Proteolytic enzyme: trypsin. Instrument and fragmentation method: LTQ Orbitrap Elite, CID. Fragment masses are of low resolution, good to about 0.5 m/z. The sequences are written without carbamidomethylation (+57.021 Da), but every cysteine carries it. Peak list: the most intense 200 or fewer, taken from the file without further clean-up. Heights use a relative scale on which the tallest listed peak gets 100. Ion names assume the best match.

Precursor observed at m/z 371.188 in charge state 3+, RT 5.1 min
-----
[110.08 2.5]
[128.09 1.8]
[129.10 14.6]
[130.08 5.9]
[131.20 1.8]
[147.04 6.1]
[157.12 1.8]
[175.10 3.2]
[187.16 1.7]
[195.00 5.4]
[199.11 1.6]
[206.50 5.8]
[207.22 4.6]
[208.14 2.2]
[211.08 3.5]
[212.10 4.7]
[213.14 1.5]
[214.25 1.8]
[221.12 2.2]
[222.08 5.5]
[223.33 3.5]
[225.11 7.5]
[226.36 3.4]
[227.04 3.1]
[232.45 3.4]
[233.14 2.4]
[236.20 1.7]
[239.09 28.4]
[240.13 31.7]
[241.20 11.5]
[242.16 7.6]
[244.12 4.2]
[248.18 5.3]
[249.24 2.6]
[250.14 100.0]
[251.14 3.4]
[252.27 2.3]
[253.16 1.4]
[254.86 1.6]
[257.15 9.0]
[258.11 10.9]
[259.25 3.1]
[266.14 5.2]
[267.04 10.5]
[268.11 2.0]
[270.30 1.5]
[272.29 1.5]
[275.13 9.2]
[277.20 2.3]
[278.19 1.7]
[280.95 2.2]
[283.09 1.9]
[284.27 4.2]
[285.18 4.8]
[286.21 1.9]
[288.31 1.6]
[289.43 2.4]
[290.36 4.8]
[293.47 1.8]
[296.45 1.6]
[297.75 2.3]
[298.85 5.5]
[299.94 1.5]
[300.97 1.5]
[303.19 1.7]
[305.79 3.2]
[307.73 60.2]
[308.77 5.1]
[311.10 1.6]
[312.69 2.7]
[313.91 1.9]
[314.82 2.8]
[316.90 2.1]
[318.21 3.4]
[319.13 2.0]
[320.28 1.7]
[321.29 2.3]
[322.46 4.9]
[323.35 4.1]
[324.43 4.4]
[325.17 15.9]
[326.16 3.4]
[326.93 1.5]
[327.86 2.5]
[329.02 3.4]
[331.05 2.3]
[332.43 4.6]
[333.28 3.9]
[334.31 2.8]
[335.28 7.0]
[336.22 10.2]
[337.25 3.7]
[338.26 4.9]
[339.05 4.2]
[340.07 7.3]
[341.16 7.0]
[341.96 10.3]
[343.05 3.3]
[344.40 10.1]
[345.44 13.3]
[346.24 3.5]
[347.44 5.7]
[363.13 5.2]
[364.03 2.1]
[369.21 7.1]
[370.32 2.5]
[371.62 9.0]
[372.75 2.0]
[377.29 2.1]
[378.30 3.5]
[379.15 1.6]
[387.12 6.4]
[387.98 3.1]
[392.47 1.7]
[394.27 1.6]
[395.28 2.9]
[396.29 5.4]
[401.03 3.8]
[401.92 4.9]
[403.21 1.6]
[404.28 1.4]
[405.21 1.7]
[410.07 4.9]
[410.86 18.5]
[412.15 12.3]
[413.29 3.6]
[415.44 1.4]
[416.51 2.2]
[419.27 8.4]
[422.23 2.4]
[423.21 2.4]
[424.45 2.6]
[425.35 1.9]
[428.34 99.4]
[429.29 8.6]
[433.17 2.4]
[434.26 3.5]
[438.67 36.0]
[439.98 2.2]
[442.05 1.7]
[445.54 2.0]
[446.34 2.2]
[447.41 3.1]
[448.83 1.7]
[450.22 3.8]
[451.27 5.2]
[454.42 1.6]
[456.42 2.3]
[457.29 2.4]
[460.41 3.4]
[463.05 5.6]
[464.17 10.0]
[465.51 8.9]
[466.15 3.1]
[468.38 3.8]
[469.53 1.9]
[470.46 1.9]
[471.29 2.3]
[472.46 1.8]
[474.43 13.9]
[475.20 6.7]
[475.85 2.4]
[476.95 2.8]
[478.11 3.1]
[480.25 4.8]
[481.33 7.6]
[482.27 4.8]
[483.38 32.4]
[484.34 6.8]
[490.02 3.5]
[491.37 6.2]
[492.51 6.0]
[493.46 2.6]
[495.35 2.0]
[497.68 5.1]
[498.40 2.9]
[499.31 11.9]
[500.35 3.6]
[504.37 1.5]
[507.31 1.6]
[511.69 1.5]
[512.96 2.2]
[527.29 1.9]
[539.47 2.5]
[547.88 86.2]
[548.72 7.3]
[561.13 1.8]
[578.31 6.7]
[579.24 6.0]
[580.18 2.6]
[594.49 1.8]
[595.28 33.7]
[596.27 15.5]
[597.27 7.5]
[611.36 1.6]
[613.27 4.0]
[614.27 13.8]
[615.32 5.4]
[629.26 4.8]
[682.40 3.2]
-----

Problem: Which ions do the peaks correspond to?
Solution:
y2 +QK: 275.13
y3 +H: 412.15
y4 +S: 499.31
y5 +D: 614.27
y7(2+) +LQ: 428.34
b2 +QQ: 257.15
b5 +LQD: 613.27
b8(2+) +SHQ: 483.38
y2-NH3: 258.11
b2-H2O: 239.09
b2-NH3: 240.13
b8-H2O(2+): 474.43
y1-H2O or b2(2+): 129.10
b7(2+) or y7-H2O(2+): 419.27
y3 M+1: 413.29
y4 M+1: 500.35
y5 M+1: 615.32

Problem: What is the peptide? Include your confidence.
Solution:
  QQLQDSHQK (99%)